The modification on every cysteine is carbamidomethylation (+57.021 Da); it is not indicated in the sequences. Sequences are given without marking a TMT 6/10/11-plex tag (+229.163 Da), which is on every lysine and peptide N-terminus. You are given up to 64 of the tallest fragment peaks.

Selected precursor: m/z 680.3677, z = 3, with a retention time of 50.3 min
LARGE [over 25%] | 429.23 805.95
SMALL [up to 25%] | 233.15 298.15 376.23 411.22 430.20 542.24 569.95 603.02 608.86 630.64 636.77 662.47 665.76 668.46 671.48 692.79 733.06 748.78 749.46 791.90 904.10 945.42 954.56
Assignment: VEHESFEEPALIPVTL
Certainty: 99%
Modifications: only the fixed ones
Molecular formula: C91[13C]4H148N19[15N]O29
Monoisotopic mass: 2038.0826 Da
Precursor error: -0.6 ppm
Explained intensity: 83%
Bonds covered: 5 of 15
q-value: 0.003
From protein: Nectin-2 (NECTIN2, Q92692)
Protein positions: 240-255
Neutral mass: 2038.081 Da
Residues whose order the peaks leave open: V1-H3, E4-E8, P9-L11, P13-V14, T15-L16
Peak identities:
y2 233.15
b3++ 298.15
y4-H2O 411.22
y4 429.23
y5 542.24
b8++ 608.86
b11++ 749.46
b12++ 805.95
b14++ 904.10

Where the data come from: This sample is of Homo sapiens origin. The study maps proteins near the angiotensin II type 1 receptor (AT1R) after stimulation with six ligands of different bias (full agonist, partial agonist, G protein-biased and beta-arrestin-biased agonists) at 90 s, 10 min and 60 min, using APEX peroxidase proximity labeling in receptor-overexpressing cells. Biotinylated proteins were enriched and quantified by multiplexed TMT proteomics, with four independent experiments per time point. Experimental condition: material: cells (streptavidin-enriched proximity-labeled proteins); genotype: doxycycline-inducible AT1R-APEX overexpression; extract: biotin-streptavidin enrichment; method: TMT multiplexed labeling, Orbitrap. Digestion of the proteins employed trypsin. Fragmentation = CID. Expect fragment mass errors of up to 0.5 m/z.